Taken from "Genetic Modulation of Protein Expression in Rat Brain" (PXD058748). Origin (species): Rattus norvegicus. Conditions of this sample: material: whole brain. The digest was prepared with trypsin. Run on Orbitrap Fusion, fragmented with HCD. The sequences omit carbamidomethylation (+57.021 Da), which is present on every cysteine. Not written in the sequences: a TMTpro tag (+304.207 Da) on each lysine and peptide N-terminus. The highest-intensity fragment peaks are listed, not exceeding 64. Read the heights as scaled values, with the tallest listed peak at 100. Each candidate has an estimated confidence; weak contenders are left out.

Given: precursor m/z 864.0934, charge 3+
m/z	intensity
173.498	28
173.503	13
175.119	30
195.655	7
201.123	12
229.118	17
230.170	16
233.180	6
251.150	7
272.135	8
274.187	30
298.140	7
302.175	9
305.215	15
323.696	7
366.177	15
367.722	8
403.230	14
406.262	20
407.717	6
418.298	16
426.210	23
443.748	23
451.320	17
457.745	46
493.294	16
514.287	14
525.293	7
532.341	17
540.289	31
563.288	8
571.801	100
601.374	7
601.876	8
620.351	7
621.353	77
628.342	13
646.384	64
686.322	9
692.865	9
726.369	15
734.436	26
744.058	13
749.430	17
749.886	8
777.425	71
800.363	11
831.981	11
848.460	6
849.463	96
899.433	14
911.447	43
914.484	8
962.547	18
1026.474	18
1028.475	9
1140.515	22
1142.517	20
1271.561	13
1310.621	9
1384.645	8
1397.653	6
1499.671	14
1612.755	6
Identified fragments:
849.46,b5
621.35,b3
911.45,y7
540.29,y4
274.19,y2
175.12,y1
734.44,b4
1140.52,y9
406.26,b1
962.55,b6
1026.47,y8
493.29,b2
726.37,y5
305.22,whole tag
366.18,internal HEV
403.23,y3
1310.62,y11
1397.65,y12
Peptide: TSQIDISSGSGLNDGQWHEVR
Confidence in the match: 90%
Close rivals: nothing close
PTMs: only the fixed ones
Theoretical neutral mass: 2589.2744 Da
Share of listed intensity explained: 39%
Backbone bonds with an ion: 16 of 20
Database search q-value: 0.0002
Protein match: Contactin associated protein 2 (Cntnap2, A0A8I6GH02)
Location: 442-462
Measured neutral mass: 2589.258 Da